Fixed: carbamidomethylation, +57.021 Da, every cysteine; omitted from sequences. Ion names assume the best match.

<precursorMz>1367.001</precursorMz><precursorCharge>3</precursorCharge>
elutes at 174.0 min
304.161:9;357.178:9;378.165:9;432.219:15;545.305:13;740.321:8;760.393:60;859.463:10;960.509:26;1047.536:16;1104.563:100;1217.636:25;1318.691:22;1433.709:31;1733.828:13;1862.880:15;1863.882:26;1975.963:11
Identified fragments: {"y2+ +ER": 304.16, "y3+ +Q": 432.22, "y4+ +L": 545.31, "y6+ +SQ": 760.39, "y7+ +V": 859.46, "y8+ +T": 960.51, "y9+ +S": 1047.54, "y10+ +G": 1104.56, "y11+ +L": 1217.64, "y12+ +T": 1318.69, "y13+ +D": 1433.71, "y15+ +NW": 1733.83, "y16+ +E": 1862.88, "y17+ +L": 1975.96, "b3+ +DYV": 378.17, "b6+ +SQF": 740.32, "int LEN": 357.18, "y16+ iso1": 1863.88}
Plausible peptides:
1. DYVSQFESSSLGQQLNLNLLENWDTLGSTVSQLQER	high
Molecular formula: C177H276N48O64
Monoisotopic mass: 4097.9818 Da
Intensity explained: 100%
Neutral mass: 4097.981 Da
Stretches of unproven order: D1-V3, S4-F6, E7-L19, N22-W23, S31-Q32, E35-R36

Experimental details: Proteolysis: trypsin. These spectra were measured on Q Exactive Plus.